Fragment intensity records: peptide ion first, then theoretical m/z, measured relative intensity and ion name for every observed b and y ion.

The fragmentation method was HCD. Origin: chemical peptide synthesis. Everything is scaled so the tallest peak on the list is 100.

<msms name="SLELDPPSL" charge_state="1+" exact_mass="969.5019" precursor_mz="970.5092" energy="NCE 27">
<peak_mz>201.12 316.19 330.17 413.24 528.27 558.28 655.33 839.41</peak_mz>
<height>3 6 5 100 5 2 2 1</height>
<label>"b2" "y3" "b3" "y4" "y5" "b5" "b6" "b8"</label>
</msms>

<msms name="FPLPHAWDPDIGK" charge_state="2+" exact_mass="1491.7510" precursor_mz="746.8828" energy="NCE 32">
<peak_mz>147.11 204.13 245.13 317.22 358.21 432.25 455.27 482.74 519.75 529.30 568.28 588.78 592.32 624.82 644.33 663.36 673.35 830.40 849.44 901.44 964.47 1038.50 1135.55 1176.55 1248.64 1289.63 1345.69 1346.65</peak_mz>
<height>19 54 46 49 13 4 3 3 22 100 45 11 7 4 9 12 8 16 7 24 47 12 45 24 9 7 1 4</height>
<label>"y1" "y2" "b2" "y3" "b3" "y4" "b4" "b8^2" "y9^2" "y5" "y10^2" "b10^2" "b5" "y11^2" "y6" "b6" "y12^2" "y7" "b7" "y8" "b8" "y9" "y10" "b10" "y11" "b11" "y12" "b12"</label>
</msms>

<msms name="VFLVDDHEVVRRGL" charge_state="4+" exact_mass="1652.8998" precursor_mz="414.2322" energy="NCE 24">
<peak_mz>247.14 322.53 350.23 360.23 360.87 399.21 414.76 432.23 469.93 483.29 518.95 540.80 598.31 647.85 704.39</peak_mz>
<height>13 1 2 2 8 5 4 28 63 19 26 14 95 100 13</height>
<label>"b2" "y8^3" "y6^2" "b3" "y9^3" "y10^3" "y7^2" "y11^3" "y12^3" "y8^2" "y13^3" "y9^2" "y10^2" "y11^2" "y12^2"</label>
</msms>

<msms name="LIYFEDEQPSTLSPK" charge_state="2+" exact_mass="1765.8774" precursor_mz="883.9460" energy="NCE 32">
<peak_mz>147.11 227.18 244.17 331.20 390.24 444.28 537.31 545.33 632.36 729.41 770.86 781.38 827.40 857.47 910.42 986.52 1038.48 1101.54 1230.58 1377.65 1540.72</peak_mz>
<height>15 82 58 49 27 5 4 9 4 100 4 11 2 11 2 18 2 35 44 38 25</height>
<label>"y1" "b2" "y2" "y3" "b3" "y4" "b4" "y5" "y6" "y7" "y13^2" "b6" "y14^2" "y8" "b7" "y9" "b8" "y10" "y11" "y12" "y13"</label>
</msms>

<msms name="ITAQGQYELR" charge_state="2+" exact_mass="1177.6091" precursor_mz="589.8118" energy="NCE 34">
<peak_mz>175.12 215.14 288.20 417.25 447.23 580.31 708.37 765.39 893.45 964.48 1065.53</peak_mz>
<height>15 23 27 8 3 21 11 100 39 83 34</height>
<label>"y1" "b2" "y2" "y3" "y7^2" "y4" "y5" "y6" "y7" "y8" "y9"</label>
</msms>

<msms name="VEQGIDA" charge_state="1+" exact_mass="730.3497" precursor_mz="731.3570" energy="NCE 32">
<peak_mz>205.08 229.12 357.18 414.20 503.25 527.28 642.31</peak_mz>
<height>25 48 31 100 24 10 6</height>
<label>"y2" "b2" "b3" "b4" "y5" "b5" "b6"</label>
</msms>

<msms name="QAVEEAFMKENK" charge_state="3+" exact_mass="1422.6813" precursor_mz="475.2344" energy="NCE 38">
<peak_mz>147.11 200.10 259.65 261.16 299.17 325.17 390.20 398.70 428.21 434.22 498.74 518.29 557.26 563.27 612.80 649.33 796.40 867.44 996.48 1125.52</peak_mz>
<height>41 15 2 75 8 9 71 29 3 28 7 84 2 12 3 100 45 37 13 6</height>
<label>"y1" "b2" "y4^2" "y2" "b3" "y5^2" "y3" "y6^2" "b4" "y7^2" "y8^2" "y4" "b5" "y9^2" "y10^2" "y5" "y6" "y7" "y8" "y9"</label>
</msms>